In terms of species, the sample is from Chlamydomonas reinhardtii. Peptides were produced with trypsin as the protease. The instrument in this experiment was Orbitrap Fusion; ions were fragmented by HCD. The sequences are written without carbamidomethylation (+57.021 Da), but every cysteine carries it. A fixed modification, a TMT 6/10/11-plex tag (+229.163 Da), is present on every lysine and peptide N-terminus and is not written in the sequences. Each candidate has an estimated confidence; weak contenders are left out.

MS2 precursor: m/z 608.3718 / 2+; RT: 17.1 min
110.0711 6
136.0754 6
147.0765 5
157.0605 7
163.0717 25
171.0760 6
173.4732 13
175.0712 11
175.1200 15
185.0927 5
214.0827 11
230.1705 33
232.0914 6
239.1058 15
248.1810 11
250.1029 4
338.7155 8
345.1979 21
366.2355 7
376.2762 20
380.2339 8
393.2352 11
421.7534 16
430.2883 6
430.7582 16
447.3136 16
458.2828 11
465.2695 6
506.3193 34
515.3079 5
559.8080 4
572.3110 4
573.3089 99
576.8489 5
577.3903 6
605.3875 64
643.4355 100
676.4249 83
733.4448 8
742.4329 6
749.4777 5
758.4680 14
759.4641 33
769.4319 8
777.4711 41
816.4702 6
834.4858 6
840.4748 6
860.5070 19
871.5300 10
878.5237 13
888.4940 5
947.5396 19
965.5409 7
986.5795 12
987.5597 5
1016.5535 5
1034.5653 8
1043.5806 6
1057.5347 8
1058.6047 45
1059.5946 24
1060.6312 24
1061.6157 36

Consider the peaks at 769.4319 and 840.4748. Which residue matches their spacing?
Difference 71.0429, in line with alanine (A) (residue mass 71.0371).

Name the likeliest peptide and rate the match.
DIDPVAK
Assignment confidence: high

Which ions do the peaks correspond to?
{"y4": 643.4355, "b3": 573.3089, "intact tag": 230.1705, "b1": 345.1979, "y1": 376.2762, "y2": 447.3136, "y5": 758.4680, "b2": 458.2828, "b5": 769.4319, "a2": 430.2883, "b6": 840.4748}

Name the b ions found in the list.
b1, b2, b3, b5 and b6.

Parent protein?
NADH:ubiquinone reductase (non-electrogenic) (CHLRE_19g750547v5, A0A2K3CNE3), residues 155 to 161.

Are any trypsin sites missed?
Count: 0.

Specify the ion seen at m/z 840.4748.
Ion: b6. m/z: 840.4748. Corresponds to the first 6 residues (DIDPVA), charge 1+.